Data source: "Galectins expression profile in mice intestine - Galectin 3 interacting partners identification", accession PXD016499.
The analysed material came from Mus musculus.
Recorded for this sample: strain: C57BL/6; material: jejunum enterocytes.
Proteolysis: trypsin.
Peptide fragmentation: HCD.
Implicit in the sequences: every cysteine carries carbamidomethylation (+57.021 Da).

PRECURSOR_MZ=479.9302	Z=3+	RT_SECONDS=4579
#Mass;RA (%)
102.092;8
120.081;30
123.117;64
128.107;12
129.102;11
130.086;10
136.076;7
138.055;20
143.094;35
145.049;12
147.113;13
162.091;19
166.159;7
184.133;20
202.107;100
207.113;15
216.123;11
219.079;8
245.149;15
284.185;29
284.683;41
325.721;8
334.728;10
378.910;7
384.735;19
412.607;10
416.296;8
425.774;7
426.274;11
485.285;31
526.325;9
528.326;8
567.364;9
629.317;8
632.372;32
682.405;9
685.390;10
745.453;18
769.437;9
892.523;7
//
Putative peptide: AM[Oxidation]VDLFLSELRK [0.99]
Modifications: oxidation on M2
Mass error: -0.7 ppm
Bonds covered: 6 of 11
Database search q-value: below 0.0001
Precursor neutral mass: 1436.769 Da
Order taken from the database: A1-M2, V3-L5, S8-E9, L10-R11
Assigned peaks: 632.372 -> y5, 120.081 -> imm F, 745.453 -> y6, 147.113 -> y1, 129.102 -> y1-H2O, 130.086 -> y1-NH3, 219.079 -> b2, 416.296 -> y3, 892.523 -> y7